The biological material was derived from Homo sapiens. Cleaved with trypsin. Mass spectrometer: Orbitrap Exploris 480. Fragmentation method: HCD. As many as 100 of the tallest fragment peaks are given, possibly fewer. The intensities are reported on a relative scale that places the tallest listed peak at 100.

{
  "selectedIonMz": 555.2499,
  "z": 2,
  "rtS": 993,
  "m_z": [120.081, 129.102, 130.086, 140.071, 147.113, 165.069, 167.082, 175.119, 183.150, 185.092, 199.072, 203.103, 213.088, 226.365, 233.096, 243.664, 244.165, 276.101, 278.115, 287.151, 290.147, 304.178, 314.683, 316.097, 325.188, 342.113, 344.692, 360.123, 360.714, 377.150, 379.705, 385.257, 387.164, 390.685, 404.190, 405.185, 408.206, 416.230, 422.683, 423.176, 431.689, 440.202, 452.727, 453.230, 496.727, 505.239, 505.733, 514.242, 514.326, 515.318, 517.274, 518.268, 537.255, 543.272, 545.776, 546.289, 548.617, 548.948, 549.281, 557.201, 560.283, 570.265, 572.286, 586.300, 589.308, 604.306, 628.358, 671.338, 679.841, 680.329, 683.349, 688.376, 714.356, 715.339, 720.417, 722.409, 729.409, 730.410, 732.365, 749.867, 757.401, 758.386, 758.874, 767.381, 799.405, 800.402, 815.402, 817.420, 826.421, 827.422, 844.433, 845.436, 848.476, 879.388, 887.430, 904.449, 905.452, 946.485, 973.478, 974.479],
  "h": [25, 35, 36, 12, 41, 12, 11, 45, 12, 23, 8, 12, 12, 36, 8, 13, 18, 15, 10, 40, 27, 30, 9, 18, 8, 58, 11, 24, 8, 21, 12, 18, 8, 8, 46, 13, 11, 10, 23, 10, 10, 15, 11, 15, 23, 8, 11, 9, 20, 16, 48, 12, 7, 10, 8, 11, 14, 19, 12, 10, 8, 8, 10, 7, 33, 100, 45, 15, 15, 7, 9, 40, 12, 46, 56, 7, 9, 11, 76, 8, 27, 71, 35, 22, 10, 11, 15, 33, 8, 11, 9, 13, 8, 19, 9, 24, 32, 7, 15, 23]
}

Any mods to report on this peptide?
Yes. Reportable: oxidation on M3.

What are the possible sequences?
ETM[+15.9949]QSLNDR
ID confidence: very strong, 99%

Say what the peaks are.
604.306 (y5) | 732.365 (y6) | 517.274 (y4) | 715.339 (y6-NH3) | 404.190 (y3) | 175.119 (y1) | 290.147 (y2) | 360.123 (b3-H2O) | 377.150 (int. TM[+15.9949]Q) | 440.202 (y7²⁺) | 815.402 (y7-CH4SO) | 714.356 (y6-H2O) | 213.088 (b2-H2O) | 203.103 (a2) | 408.206 (y7-CH4SO²⁺) | 431.689 (y7-NH3²⁺) | 387.164 (y3-NH3) | 586.300 (y5-H2O)
Likely interfering peptide: FRPLNESEVNRGDK (3+, m/z 554.28): 147.113 (y1) | 304.178 (b2) | 589.308 (y5) | 628.358 (b5) | 688.376 (y6) | 757.401 (b6) | 817.420 (y7) | 844.433 (b7) | 904.449 (y8) | 973.478 (b8)